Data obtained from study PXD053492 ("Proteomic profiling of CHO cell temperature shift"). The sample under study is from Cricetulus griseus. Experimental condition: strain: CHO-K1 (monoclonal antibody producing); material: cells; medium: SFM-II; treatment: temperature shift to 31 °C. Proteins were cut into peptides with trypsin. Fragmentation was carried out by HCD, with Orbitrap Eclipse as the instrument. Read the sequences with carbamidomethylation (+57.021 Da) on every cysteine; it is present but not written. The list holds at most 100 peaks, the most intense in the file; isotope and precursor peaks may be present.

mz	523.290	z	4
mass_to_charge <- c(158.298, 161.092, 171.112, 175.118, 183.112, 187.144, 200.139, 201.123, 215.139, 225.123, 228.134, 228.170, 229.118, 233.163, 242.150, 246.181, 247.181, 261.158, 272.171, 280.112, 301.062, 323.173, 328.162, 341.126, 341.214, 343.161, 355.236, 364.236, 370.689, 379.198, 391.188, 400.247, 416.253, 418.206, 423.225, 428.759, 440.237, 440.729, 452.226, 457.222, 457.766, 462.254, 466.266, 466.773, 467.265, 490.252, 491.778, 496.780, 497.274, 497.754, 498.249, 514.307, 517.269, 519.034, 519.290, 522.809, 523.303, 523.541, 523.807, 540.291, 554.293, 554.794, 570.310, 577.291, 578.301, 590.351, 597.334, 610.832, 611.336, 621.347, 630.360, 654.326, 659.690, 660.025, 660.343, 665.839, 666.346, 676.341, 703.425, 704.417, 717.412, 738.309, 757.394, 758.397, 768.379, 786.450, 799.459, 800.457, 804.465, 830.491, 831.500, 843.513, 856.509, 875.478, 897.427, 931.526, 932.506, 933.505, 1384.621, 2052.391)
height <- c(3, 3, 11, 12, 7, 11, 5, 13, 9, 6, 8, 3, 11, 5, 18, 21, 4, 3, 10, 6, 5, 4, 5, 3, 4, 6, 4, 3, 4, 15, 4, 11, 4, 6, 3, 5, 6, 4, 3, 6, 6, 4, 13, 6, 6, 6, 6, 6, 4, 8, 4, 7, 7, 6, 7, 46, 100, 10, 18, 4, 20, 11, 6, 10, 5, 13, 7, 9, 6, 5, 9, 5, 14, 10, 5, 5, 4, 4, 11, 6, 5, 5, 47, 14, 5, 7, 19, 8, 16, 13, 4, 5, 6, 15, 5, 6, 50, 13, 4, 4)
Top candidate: LDSGKELHINIIPNKQDR - tentative, 50%; or LDSGKELHINLIPNKQDR - tentative, 50%
These differ only by I and L, which have the same mass.
Observed mass: 2089.131 Da
Labelled peaks for the first candidate:
757.394	y6
554.293	b10++
379.198	y6++
659.690	y17+++
758.397	y6 M+1
201.123	a2
175.118	y1
229.118	b2
554.794	b10++ M+1
660.025	y17+++ M+1
610.832	b11++
597.334	y10-NH3++
519.034	p-NH3++++
611.336	b11++ M+1
418.206	y3
931.526	y16++
660.343	y5
621.347	y16+++
497.274	b9++
370.689	y6-NH3++
440.729	b8++
364.236	internal-LHI